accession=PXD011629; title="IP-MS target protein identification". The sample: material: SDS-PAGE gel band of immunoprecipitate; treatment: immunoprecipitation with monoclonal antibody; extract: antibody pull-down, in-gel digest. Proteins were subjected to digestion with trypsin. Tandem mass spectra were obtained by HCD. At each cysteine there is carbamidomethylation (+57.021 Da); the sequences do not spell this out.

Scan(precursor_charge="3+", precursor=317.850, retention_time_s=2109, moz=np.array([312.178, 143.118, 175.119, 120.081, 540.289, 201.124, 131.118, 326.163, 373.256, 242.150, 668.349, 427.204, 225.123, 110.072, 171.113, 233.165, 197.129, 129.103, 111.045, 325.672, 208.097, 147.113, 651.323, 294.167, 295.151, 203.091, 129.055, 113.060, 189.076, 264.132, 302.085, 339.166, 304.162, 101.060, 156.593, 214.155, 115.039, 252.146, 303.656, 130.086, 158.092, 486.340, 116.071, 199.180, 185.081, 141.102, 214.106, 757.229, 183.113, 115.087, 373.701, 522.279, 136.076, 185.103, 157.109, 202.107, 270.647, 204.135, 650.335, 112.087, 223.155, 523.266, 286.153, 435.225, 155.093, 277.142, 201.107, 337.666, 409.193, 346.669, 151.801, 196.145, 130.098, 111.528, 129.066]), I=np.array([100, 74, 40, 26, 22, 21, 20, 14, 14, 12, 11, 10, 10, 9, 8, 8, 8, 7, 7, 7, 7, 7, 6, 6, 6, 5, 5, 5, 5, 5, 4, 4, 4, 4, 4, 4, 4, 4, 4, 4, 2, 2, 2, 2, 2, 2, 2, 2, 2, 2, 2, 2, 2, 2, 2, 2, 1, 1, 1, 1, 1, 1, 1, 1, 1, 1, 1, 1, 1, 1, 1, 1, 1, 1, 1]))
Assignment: GLLQLDHR
Estimated probability: 99%
Mods: none; Bonds covered: 6 of 7; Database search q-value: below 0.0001; Precursor neutral mass: 950.528 Da
Fragment annotation: 110.072 (immonium H), 112.087 (immonium R-NH3), 143.118 (a2), 156.593 (y2++), 157.109 (y1-H2O), 158.092 (y1-NH3), 171.113 (b2), 175.119 (y1), 214.106 (y3++), 214.155 (internal LQ-CO), 242.150 (internal LQ), 270.647 (y4++), 294.167 (y2-H2O), 295.151 (y2-NH3), 312.178 (y2), 325.672 (y5-H2O++), 326.163 (y5-NH3++), 409.193 (y3-H2O), 427.204 (y3), 522.279 (y4-H2O), 523.266 (y4-NH3), 540.289 (y4), 650.335 (y5-H2O), 651.323 (y5-NH3), 668.349 (y5)